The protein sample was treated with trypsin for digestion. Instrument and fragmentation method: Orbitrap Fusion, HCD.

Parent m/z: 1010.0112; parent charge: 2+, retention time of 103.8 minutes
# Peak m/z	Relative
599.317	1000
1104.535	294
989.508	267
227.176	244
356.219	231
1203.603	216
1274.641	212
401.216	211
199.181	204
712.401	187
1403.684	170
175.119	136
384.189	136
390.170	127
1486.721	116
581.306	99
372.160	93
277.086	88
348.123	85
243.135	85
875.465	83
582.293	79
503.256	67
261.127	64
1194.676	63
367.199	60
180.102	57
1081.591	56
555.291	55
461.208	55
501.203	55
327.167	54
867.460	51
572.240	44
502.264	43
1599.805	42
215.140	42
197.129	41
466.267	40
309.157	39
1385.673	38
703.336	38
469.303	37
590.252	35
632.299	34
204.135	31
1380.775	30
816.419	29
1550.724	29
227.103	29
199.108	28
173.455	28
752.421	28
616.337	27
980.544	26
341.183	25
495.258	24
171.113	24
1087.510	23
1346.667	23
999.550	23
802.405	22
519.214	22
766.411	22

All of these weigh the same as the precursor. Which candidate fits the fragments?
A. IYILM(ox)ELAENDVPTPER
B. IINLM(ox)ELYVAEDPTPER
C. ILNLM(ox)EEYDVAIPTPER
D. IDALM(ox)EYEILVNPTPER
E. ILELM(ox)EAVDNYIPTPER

E, namely ILELM(ox)EAVDNYIPTPER. How many b and y ions does each candidate match? 4 for A, 5 for B, 6 for C, 4 for D and 18 for E.

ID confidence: high
Fragment annotation:
m/z 599.317: y5
m/z 1104.535: y9
m/z 989.508: y8
m/z 227.176: b2
m/z 356.219: b3
m/z 1203.603: y10
m/z 1274.641: y11
m/z 401.216: y3
m/z 199.181: a2
m/z 712.401: y6
m/z 1403.684: y12
m/z 175.119: y1
m/z 384.189: y3-17
m/z 390.170: int(ELM(ox))
m/z 1486.721: y13-64
m/z 581.306: y5-18
m/z 372.160: int(ELM(ox)-18)
m/z 277.086: int(M(ox)E)
m/z 348.123: int(M(ox)EA)
m/z 243.135: int(LE)
m/z 875.465: y7
m/z 582.293: y5-17
m/z 503.256: int(LELM(ox))
m/z 261.127: int(LM(ox))
m/z 461.208: int(LM(ox)EA)
m/z 502.264: y4
m/z 1599.805: y14-64
m/z 215.140: int(LE-28)
m/z 1385.673: y12-18
m/z 469.303: b4
m/z 816.419: b7
m/z 1550.724: y13
m/z 227.103: int(PE)
m/z 199.108: int(PT)
m/z 752.421: b7-64
m/z 616.337: b5
m/z 495.258: y8(2+)
m/z 171.113: int(AV)
m/z 1087.510: y9-17
m/z 519.214: int(ELM(ox)E)